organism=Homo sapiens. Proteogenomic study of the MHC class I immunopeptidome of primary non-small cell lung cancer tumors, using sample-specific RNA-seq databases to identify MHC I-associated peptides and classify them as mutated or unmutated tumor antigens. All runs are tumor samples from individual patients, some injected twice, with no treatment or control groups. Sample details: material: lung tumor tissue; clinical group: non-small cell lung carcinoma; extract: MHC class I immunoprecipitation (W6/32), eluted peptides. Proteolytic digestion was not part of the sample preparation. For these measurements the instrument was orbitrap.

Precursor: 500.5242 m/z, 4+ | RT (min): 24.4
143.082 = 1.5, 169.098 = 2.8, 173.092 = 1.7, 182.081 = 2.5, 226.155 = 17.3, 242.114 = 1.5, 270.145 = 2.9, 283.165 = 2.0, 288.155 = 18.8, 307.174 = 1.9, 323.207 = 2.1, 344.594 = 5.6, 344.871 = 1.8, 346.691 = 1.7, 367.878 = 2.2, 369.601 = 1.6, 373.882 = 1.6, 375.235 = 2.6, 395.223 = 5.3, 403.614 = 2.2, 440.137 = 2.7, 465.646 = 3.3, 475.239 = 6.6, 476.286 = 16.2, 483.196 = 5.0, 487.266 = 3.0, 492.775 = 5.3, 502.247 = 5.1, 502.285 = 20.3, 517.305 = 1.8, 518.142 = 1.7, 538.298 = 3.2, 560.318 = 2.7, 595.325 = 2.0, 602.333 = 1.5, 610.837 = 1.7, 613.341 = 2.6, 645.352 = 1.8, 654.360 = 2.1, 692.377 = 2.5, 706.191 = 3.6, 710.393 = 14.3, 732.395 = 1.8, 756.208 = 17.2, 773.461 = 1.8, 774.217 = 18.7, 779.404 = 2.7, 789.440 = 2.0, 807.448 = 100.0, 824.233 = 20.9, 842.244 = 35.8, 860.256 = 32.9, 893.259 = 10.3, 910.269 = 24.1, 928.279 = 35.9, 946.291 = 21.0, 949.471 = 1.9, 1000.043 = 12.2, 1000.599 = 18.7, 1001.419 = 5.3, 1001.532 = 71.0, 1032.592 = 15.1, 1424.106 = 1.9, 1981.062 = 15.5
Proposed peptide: PPKQSPGSTSPKPPHTLSR (confidence 0.99)
Molecular formula: C87H143N27O27
Precursor error: +1.5 ppm
Bonds covered: 12 of 18
Taxon: Homo sapiens
Residues the ladder does not order: Q4-S5, P6-G7, P11-K12, L17-R19
Peak assignments: int(SPG) (242.114) | y5(2+) (307.174) | b3 (323.207) | y9(3+) (344.871) | b7(2+) (346.691) | y10(3+) (373.882) | y3 (375.235) | y7-H2O(2+) (395.223) | b10-H2O(2+) (475.239) | y4 (476.286) | b5 (538.298) | y10(2+) (560.318) | y5-H2O (595.325) | y17(3+) (602.333) | y11(2+) (610.837) | y5 (613.341) | b13(2+) (645.352) | y12(2+) (654.360) | b7 (692.377) | y6 (710.393) | b8 (779.404) | y7-H2O (789.440) | y7 (807.448) | b10-H2O (949.471) | precursor(2+) (1000.043) | y9 (1032.592)